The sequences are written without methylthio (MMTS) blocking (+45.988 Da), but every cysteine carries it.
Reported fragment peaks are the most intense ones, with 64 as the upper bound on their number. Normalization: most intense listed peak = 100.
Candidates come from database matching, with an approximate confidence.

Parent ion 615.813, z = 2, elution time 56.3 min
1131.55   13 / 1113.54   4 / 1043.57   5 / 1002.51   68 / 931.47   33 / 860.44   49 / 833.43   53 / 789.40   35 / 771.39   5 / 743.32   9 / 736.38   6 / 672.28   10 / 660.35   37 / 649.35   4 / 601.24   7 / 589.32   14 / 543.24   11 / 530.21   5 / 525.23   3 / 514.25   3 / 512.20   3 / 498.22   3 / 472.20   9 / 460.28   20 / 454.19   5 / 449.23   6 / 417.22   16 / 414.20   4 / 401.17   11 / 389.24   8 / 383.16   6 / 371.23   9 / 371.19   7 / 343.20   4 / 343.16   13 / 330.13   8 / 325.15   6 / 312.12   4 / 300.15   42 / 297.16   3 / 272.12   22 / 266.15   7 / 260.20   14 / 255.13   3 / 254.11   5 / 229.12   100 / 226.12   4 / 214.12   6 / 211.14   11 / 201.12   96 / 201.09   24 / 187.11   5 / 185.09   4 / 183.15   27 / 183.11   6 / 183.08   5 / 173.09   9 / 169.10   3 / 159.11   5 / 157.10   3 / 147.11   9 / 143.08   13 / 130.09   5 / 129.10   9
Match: VEAAAEAEAELK [99%]
Modifications: none; Formula: C52H87N13O21; Explained intensity: 73%; Backbone bonds with an ion: 11 of 11
Peak assignments:
1131.55   13 y11 / 1113.54   4 y11-H2O / 1043.57   5 ? / 1002.51   68 y10 / 931.47   33 y9 / 860.44   49 y8 / 833.43   53 ? / 789.40   35 y7 / 771.39   5 y7-H2O / 743.32   9 ? / 736.38   6 ? / 672.28   10 ? / 660.35   37 y6 / 649.35   4 ? / 601.24   7 ? / 589.32   14 y5 / 543.24   11 ? / 530.21   5 ? / 525.23   3 ? / 514.25   3 ? / 512.20   3 ? / 498.22   3 ? / 472.20   9 ? / 460.28   20 y4 / 454.19   5 ? / 449.23   6 ? / 417.22   16 ? / 414.20   4 ? / 401.17   11 internal AEAE / 389.24   8 y3 / 383.16   6 ? / 371.23   9 y3-H2O / 371.19   7 b4 / 343.20   4 a4 / 343.16   13 internal EAAA / 330.13   8 internal EAE / 325.15   6 ? / 312.12   4 internal EAE-H2O / 300.15   42 b3 / 297.16   3 ? / 272.12   22 internal EAA / 266.15   7 ? / 260.20   14 y2 / 255.13   3 ? / 254.11   5 internal EAA-H2O / 229.12   100 b2 / 226.12   4 ? / 214.12   6 internal AAA / 211.14   11 ? / 201.12   96 a2 / 201.09   24 internal EA / 187.11   5 ? / 185.09   4 ? / 183.15   27 ? / 183.11   6 ? / 183.08   5 internal EA-H2O / 173.09   9 internal EA-CO / 169.10   3 ? / 159.11   5 ? / 157.10   3 ? / 147.11   9 y1 / 143.08   13 internal AA / 130.09   5 y1-NH3 / 129.10   9 y1-H2O
Likely co-fragmented peptide: VSPLPSSISTGGK (2+), giving b2 187.11, y5 449.23, y7 649.35, y8 736.38, y9 833.43, y11 1043.57

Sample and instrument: This sample is of Marchantia polymorpha origin. Proteins were proteolysed with trypsin. Spectra from Orbitrap Exploris 480, fragmentation method HCD.